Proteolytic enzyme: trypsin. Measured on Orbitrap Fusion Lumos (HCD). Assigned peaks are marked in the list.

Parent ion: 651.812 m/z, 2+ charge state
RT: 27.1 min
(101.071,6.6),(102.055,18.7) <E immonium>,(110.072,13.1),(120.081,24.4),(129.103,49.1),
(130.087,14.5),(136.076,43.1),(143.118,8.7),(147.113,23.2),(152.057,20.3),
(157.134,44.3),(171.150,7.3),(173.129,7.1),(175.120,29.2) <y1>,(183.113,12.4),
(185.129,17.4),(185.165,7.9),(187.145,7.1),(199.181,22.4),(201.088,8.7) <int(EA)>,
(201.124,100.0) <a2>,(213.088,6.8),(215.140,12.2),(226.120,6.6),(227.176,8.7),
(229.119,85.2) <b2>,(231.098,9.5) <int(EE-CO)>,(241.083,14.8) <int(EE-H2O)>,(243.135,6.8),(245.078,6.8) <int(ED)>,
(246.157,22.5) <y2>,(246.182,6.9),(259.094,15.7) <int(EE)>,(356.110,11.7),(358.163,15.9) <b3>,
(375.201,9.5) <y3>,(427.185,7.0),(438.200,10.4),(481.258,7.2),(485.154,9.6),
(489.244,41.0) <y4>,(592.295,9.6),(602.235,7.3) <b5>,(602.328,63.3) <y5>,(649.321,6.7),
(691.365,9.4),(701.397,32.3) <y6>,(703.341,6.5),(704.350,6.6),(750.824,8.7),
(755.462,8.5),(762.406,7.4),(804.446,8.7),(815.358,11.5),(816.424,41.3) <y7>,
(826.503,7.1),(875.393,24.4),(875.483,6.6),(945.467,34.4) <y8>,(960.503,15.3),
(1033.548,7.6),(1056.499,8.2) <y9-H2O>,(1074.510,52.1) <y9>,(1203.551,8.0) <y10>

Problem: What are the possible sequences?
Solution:
1) VEEEDVLNEAR [secure, 99%]

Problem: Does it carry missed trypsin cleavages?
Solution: No missed sites.

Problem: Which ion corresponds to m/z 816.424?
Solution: The ion y7 gives the peak at m/z 816.424; it corresponds to the last 7 residues (DVLNEAR), charge 1+.

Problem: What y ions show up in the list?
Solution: y1, y2, y3, y4, y5, y6, y7, y8, y9 and y10.